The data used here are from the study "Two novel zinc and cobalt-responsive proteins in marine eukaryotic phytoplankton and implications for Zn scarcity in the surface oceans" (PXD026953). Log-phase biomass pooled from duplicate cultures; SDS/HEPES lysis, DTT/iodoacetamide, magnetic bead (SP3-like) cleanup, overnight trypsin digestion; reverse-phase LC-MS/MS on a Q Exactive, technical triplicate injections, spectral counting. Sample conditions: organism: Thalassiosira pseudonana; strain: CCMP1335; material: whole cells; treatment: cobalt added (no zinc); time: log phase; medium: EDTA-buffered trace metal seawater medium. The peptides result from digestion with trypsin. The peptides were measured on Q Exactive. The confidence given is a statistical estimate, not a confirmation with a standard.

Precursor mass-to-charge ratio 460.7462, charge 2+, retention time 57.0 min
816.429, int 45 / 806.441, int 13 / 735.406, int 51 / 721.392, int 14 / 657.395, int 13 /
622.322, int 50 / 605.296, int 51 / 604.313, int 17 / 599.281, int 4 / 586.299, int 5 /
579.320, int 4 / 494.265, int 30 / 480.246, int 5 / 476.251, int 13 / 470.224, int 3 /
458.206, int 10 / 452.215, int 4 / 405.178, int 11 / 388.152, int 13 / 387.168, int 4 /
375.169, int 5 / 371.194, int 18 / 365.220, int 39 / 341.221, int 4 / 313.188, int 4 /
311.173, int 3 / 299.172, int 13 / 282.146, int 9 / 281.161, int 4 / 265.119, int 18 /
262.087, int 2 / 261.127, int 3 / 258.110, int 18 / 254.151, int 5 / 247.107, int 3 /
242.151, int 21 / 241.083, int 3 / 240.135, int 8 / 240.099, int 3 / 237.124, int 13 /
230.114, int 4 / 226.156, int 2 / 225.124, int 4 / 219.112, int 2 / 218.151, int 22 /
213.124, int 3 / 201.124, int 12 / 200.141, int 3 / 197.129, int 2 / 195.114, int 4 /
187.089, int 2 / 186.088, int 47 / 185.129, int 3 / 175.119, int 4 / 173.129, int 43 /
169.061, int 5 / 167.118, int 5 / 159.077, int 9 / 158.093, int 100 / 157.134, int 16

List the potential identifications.
1. NALQEFAK (prob. 0.99)

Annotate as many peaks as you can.
internal AL-CO (157.134), a2 (158.093), b2-NH3 (169.061), internal AL (185.129), b2 (186.088), b2 13C (187.089), y2-H2O (200.141), y2-NH3 (201.124), y2 (218.151), internal FA (219.112), internal QE-CO (230.114), internal QE-H2O (240.099), internal LQ (242.151), internal QE (258.110), b3-H2O (281.161), b3-NH3 (282.146), b3 (299.172), internal ALQ (313.188), y3 (365.220), internal LQE (371.194), internal QEF-H2O (387.168), internal QEF (405.178), y4-H2O (476.251), y4 (494.265), y5-H2O (604.313), y5-NH3 (605.296), y5 (622.322), y6 (735.406), y7 (806.441)

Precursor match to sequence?
Theory gives m/z 460.7454; the error is then +1.6 ppm.